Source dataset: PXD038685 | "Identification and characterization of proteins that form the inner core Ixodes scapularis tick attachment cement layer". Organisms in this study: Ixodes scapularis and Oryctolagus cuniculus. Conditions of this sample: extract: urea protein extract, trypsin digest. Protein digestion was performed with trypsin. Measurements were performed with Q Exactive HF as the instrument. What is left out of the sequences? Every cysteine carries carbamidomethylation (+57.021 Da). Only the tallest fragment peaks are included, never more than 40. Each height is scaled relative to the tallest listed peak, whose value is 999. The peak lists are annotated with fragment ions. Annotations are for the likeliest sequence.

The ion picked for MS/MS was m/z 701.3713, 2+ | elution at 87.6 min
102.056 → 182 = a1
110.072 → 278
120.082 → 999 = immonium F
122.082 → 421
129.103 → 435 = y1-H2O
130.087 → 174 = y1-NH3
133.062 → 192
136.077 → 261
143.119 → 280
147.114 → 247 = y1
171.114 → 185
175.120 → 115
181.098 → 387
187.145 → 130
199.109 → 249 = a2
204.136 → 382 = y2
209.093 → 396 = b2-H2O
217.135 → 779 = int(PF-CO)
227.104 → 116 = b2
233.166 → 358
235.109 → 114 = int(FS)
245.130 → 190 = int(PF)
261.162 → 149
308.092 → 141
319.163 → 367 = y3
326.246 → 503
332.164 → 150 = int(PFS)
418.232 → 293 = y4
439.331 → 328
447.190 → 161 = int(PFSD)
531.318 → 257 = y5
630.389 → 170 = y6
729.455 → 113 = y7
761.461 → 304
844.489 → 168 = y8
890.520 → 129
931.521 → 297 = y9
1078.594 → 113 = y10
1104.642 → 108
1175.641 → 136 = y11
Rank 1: EPPFSDVVIVDGK
Reliability: confident
Error: +6.6 ppm | Matched intensity: 60% | Cleavages seen: 11 of 12 | Precursor neutral mass: 1400.728 Da | Termini: one end was not made by the enzyme